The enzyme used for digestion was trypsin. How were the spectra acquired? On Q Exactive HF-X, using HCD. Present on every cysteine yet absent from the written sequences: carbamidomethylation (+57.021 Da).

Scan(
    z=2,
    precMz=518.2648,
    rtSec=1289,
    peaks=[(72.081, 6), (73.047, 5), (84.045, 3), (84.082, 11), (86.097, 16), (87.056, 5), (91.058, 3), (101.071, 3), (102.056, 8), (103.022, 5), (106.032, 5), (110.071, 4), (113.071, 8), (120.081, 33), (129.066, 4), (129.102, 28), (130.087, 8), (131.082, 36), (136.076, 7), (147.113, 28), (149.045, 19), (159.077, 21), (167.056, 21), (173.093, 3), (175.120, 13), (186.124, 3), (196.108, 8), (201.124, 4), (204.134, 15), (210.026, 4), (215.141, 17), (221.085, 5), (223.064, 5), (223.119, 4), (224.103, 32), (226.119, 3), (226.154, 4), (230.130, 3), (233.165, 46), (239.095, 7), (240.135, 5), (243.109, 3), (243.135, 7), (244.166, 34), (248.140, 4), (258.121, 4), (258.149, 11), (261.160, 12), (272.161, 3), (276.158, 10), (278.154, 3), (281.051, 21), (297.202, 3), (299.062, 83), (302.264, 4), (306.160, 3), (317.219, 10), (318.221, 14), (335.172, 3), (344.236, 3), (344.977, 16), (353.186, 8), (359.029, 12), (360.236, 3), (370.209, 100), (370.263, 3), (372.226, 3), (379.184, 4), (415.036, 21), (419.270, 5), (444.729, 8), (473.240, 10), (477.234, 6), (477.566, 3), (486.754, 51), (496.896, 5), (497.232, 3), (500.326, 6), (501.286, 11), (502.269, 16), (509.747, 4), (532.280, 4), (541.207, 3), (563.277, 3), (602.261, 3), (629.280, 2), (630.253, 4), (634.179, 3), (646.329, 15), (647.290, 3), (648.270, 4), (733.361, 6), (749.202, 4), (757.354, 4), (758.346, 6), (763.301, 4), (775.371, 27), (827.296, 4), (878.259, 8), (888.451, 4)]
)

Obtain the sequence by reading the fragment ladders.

With a charge of 2+, the precursor at m/z 518.2648 amounts to 1034.515 Da as a neutral molecule.

y ladder as read from the C-terminus, with water plus a proton (19.018) as the base:
y1 147.113: +128.095 = K
y2 204.134: +57.021 = G
y3 360.236: +156.102 = R
y5 532.280: +172.044 = tentatively D + G, order unknown
y6 646.329: +114.049 = N
y7 775.371: +129.042 = E
y8 888.451: +113.080 = L/I
MH+ minus the last y ion: 147.07 = F

That gives FLEN<172.044>RGK; these steps do not settle the rest. Leu and Ile weigh the same, so both are written L.

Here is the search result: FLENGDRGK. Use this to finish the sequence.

- GD: calculated 172.048, observed 172.044
Calculated mass 1034.515 Da; observed 1034.515 Da.

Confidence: 99%
Fragment annotation: imm. E-H2O (84.045) | imm. K-NH3 (84.082) | imm. L/I (86.097) | imm. N (87.056) | imm. E (102.056) | imm. F (120.081) | y1-H2O (129.102) | y1-NH3 (130.087) | y1 (147.113) | y2-H2O (186.124) | y2 (204.134) | a2 (233.165) | b2 (261.160) | y3 (360.236) | y7-H2O++ (379.184) | y8++ (444.729) | prec-NH3++ (509.747) | y5 (532.280) | y6 (646.329) | y7-H2O (757.354) | y7-NH3 (758.346) | y7 (775.371) | y8 (888.451)